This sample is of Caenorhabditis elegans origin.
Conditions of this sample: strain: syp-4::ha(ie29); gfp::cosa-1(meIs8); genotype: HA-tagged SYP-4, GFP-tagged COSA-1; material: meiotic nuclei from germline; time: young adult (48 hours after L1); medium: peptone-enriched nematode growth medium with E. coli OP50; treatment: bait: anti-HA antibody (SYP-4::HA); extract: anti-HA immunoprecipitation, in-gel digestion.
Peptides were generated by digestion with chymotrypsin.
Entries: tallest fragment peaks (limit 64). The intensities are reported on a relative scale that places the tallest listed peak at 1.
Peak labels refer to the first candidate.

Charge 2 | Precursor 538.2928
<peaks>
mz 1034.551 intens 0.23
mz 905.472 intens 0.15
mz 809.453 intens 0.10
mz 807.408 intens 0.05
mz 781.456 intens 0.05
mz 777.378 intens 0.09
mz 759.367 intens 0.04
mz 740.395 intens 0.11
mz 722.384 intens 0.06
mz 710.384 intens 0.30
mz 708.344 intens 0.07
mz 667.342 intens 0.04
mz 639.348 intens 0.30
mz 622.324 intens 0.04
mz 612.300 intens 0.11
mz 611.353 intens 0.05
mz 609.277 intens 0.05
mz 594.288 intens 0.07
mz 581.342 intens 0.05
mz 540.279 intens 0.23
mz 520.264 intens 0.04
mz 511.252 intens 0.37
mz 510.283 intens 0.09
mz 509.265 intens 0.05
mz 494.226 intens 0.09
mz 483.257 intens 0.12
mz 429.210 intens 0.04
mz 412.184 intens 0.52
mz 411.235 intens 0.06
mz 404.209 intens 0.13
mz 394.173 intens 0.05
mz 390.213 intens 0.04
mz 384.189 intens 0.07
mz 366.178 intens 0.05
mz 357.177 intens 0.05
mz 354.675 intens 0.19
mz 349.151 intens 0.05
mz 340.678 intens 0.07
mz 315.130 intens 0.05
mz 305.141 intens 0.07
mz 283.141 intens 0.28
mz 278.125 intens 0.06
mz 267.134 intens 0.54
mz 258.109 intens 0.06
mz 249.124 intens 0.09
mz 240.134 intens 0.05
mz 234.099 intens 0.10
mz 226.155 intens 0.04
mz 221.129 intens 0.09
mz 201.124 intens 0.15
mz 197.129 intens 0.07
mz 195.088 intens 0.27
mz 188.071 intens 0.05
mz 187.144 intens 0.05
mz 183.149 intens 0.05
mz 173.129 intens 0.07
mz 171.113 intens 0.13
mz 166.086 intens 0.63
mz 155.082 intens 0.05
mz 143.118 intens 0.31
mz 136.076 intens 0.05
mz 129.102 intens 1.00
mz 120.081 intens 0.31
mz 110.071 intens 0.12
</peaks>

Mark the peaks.
166.086 y1 +F; 267.134 y2 +T; 777.378 y7; 905.472 y8 +K; 171.113 b2 +AV; 581.342 b6; 710.384 b7 +E; 809.453 b8 +V; 249.124 y2-H2O; 759.367 y7-H2O; 143.118 a2; 781.456 a8; 283.141 int PGQ; 315.130 int GQE; 357.177 int QEV; 411.235 int KPGQ; 412.184 int PGQE; 511.252 int PGQEV; 612.300 int PGQEVT; 120.081 immonium F

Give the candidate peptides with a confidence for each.
1) AVKPGQEVTF | near certain

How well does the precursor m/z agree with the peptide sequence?
Referenced to the computed m/z of 538.2928, the error is +0.1 ppm.

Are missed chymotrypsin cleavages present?
None present.